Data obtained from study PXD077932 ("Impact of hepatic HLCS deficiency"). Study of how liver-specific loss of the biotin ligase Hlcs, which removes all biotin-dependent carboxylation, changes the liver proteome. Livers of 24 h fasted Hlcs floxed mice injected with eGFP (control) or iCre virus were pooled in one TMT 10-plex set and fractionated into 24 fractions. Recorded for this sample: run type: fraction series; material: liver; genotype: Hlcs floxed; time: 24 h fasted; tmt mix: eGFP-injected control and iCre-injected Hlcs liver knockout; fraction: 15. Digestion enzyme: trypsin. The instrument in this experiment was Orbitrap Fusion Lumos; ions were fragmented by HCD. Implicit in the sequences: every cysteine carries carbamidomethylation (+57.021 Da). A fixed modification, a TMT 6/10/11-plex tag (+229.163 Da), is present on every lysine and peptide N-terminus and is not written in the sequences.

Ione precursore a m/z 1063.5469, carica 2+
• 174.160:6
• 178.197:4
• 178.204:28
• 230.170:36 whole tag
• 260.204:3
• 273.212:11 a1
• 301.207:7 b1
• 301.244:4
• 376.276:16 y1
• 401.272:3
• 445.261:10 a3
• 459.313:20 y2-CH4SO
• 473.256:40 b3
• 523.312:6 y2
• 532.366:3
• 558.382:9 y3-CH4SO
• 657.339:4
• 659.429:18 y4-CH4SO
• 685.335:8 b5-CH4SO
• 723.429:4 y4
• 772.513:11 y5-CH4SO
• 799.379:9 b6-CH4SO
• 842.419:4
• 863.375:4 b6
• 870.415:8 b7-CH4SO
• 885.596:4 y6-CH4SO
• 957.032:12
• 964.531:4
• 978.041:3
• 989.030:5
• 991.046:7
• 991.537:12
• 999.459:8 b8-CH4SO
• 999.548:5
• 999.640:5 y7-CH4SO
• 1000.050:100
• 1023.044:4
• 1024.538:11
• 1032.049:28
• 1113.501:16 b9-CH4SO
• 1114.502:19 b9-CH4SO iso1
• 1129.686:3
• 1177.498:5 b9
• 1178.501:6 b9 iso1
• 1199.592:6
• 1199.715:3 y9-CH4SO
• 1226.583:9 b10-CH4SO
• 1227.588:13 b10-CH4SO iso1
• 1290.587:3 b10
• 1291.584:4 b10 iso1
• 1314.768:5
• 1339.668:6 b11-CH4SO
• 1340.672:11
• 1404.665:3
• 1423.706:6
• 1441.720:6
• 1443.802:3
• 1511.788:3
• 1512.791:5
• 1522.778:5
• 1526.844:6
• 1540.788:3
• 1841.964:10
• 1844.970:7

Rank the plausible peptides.
AGDM[Oxidation]ENAENILTVM[Oxidation]K [confident, 99%]

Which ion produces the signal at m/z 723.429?
The peak at m/z 723.429 belongs to y4, i.e. the last 4 residues (TVMK), charge 1+.